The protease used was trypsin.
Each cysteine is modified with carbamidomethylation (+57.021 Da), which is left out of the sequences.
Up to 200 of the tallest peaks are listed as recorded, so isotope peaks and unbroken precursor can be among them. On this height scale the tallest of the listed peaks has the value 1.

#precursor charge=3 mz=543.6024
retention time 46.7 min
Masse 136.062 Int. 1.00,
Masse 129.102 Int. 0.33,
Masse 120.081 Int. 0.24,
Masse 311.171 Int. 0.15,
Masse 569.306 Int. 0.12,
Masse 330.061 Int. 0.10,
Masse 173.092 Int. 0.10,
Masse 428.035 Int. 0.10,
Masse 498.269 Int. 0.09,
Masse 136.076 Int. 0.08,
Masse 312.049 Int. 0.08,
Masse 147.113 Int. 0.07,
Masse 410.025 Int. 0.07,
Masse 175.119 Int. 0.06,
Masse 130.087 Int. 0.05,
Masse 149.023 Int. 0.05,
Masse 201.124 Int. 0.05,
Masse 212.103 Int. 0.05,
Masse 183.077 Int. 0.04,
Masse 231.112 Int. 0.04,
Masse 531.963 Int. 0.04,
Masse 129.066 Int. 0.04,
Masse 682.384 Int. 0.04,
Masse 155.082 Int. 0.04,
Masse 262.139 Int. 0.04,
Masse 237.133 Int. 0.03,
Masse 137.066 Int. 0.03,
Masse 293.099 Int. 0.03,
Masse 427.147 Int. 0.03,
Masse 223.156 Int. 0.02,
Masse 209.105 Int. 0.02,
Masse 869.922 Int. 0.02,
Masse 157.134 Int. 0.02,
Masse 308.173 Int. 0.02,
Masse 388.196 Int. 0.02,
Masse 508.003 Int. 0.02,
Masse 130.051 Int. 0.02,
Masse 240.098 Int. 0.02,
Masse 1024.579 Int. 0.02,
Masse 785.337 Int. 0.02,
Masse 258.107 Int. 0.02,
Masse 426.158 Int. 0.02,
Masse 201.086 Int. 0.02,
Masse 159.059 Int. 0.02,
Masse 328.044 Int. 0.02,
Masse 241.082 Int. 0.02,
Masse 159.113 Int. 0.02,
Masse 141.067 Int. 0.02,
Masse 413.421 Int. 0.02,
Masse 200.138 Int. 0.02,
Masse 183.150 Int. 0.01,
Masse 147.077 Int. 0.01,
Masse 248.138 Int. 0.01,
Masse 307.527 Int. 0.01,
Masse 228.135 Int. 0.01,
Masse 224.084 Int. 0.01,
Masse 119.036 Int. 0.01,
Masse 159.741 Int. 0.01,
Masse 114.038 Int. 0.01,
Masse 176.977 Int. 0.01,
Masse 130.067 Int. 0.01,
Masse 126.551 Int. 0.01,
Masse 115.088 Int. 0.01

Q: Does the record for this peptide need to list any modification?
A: Negative.

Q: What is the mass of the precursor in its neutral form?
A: 1627.785 Da; that is (m/z − 1.00728) times 3.

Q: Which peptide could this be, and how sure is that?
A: EAGVQEADFLAHVDK 99%

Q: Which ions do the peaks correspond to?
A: 147.11 is y1 | 262.14 is y2 | 498.27 is y4 | 569.31 is y5 | 682.38 is y6 | 201.09 is b2 | 258.11 is b3 | 129.10 is y1-H2O | 130.09 is y1-NH3 | 183.08 is b2-H2O | 240.10 is b3-H2O | 173.09 is a2 | 228.14 is AGV internal | 308.17 is AHV internal | 120.08 is imm. F

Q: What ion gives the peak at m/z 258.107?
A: m/z: 258.107 | Ion: b3 | Description: the first 3 residues (EAG), charge 1+

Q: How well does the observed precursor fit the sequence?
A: By calculation the m/z is 543.6020, which means an error of +0.7 ppm.

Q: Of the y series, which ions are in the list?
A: y1, y2, y4, y5 and y6.